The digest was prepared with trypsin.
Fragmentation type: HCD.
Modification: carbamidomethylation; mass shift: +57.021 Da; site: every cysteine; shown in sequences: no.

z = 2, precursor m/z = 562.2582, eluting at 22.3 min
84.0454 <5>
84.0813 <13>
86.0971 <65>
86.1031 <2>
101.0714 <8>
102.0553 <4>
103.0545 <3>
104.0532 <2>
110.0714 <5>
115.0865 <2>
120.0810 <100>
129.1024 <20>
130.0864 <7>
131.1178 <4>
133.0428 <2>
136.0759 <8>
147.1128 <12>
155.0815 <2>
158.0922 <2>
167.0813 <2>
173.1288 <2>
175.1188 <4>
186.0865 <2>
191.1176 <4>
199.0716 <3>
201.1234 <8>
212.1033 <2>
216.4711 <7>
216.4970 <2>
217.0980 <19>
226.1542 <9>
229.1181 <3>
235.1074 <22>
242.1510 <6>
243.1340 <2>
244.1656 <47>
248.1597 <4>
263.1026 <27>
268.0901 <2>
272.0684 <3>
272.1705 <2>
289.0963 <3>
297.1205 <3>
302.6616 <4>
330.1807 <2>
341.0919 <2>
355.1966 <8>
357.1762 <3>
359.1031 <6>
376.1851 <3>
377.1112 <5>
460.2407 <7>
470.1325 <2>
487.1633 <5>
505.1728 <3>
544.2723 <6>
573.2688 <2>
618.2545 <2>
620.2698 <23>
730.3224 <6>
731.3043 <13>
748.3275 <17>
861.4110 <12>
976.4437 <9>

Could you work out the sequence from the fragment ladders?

The neutral mass calculated from the precursor m/z 562.2582 and charge 2+ is 1122.502 Da.

y series, read from the C-terminus, starting from water plus a proton (19.018):
y1 147.1128: +128.0950 = K
y2 244.1656: +97.0528 = P
y4 460.2407: +216.0751 = a gap (could be D + T, or E + S, in either order)
y5 620.2698: +160.0291 = C(+57.02)
y6 748.3275: +128.0577 = Q
y7 861.4110: +113.0835 = L/I
y8 976.4437: +115.0327 = D
End of the y ladder to MH+: 147.07 = F

b ladder, read from the N-terminal end, beginning with a proton (1.007):
b2 263.1026: +262.0953 = a gap (could be D + F, or M + M, in either order)
b3 376.1851: +113.0825 = L/I

From these steps alone: FDLQC[gap 216.0751]PK. Leu and Ile weigh the same, so both are written L.

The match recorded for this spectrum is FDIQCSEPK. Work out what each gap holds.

216.0751 = SE (calculated 216.075)
Calculated mass 1122.502 Da; observed 1122.502 Da.

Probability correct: 99%
Peaks accounted for: {"147.1128": "y1 +K", "244.1656": "y2 +P", "460.2407": "y4 +SE", "620.2698": "y5 +C", "748.3275": "y6 +Q", "861.4110": "y7 +I", "976.4437": "y8 +D", "263.1026": "b2 +FD", "376.1851": "b3 +I", "129.1024": "y1-18", "130.0864": "y1-17", "226.1542": "y2-18", "355.1966": "y3-18", "730.3224": "y6-18", "731.3043": "y6-17", "235.1074": "a2", "201.1234": "int(DI-28)", "229.1181": "int(DI)", "242.1510": "int(IQ)", "289.0963": "int(QC)", "357.1762": "int(DIQ)", "359.1031": "int(CSE-18)", "377.1112": "int(CSE)", "505.1728": "int(QCSE)", "84.0454": "immonium E-18", "84.0813": "immonium K-17", "86.0971": "immonium L/I", "101.0714": "immonium Q", "102.0553": "immonium E", "120.0810": "immonium F", "133.0428": "immonium C(cam)"}